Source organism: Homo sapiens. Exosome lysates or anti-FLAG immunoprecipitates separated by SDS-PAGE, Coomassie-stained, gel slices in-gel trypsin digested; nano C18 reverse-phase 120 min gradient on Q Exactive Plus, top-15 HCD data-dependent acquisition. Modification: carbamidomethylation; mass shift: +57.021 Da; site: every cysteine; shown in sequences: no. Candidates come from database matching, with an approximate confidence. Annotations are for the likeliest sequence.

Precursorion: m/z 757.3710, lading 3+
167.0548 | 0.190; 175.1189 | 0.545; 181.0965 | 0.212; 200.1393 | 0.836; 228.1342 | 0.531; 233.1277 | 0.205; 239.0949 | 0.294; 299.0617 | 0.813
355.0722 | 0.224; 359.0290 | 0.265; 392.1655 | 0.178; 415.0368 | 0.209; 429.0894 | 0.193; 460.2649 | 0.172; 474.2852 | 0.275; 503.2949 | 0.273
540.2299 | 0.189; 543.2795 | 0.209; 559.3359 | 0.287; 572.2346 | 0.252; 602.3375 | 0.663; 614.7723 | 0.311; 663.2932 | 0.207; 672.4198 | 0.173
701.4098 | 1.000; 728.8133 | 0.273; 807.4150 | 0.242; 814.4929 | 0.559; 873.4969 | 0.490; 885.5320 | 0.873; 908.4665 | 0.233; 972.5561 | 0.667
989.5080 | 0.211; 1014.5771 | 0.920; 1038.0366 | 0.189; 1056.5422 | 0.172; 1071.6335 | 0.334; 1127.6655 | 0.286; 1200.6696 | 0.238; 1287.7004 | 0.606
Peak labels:
| m/z | ion |
|---|---|
| 175.1189 | y1 +R |
| 474.2852 | y3 +LW |
| 602.3375 | y4 +Q |
| 701.4098 | y5 +V |
| 814.4929 | y6 +I |
| 885.5320 | y7 +A |
| 1014.5771 | y8 +E |
| 1127.6655 | y9 +L |
| 392.1655 | b3 +MPY |
| 572.2346 | b9^2 |
| 728.8133 | b12^2 +LEA |
| 200.1393 | int(VQ-CO) |
| 228.1342 | int(VQ) |
Shortlist:
- MPYEM(+15.99)KEM(+15.99)ALEAIVQLWR	0.65
- M(+15.99)PYEMKEM(+15.99)ALEAIVQLWR	0.20
- M(+15.99)PYEM(+15.99)KEMALEAIVQLWR	0.15
Species: Homo sapiens | Measured neutral mass: 2269.091 Da